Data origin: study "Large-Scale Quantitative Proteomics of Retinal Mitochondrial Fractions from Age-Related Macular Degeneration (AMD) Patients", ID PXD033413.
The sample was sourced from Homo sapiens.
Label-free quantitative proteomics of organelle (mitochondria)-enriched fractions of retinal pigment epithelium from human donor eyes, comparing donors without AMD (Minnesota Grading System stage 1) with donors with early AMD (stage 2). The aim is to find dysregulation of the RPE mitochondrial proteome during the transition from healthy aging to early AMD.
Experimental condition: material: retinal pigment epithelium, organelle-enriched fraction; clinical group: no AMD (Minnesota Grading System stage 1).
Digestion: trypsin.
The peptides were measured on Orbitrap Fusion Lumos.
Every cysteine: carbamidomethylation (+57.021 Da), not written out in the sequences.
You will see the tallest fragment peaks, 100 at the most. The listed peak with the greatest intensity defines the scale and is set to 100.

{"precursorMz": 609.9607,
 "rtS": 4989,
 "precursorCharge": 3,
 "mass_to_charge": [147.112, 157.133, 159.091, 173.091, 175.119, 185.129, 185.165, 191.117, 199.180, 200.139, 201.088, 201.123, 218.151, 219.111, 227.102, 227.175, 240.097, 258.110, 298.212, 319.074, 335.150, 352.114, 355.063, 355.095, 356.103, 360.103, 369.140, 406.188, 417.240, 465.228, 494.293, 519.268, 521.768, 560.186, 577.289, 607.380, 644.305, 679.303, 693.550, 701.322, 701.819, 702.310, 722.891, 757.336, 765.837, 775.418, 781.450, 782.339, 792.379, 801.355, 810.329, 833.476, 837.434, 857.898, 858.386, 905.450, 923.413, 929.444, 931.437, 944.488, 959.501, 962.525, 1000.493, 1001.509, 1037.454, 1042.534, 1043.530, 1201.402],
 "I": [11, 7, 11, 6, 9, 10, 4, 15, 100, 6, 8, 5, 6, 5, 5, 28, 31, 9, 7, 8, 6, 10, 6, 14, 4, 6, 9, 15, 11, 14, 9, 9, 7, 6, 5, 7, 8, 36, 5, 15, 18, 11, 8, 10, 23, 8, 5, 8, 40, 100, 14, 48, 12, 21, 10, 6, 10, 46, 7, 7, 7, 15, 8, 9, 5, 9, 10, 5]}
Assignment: LLAEDDELHLCLACR
How sure: confident, 99%
Modified residues: only the fixed ones; Formula: C76H126N22O26S2; Mass error: -2.9 ppm; Share of listed intensity explained: 57%; Protein's organism: Homo sapiens
Ion assignments:
ion	m/z
y1	175.12
y2	335.15
y3	406.19
y4	519.27
y5	679.30
y6	792.38
y7	929.44
y7^2	465.23
y8	1042.53
y8^2	521.77
y11^2	701.32
y12^2	765.84
y13^2	801.36
y14^2	857.90
b2	227.18
b3	298.21
y9-H2O^2	577.29
a2	199.18
internal-LA-CO	157.13
internal-AE-CO	173.09
internal-LA	185.13
internal-AE	201.09
internal-EDD	360.10
y11^2 isotope	701.82
y8 isotope	1043.53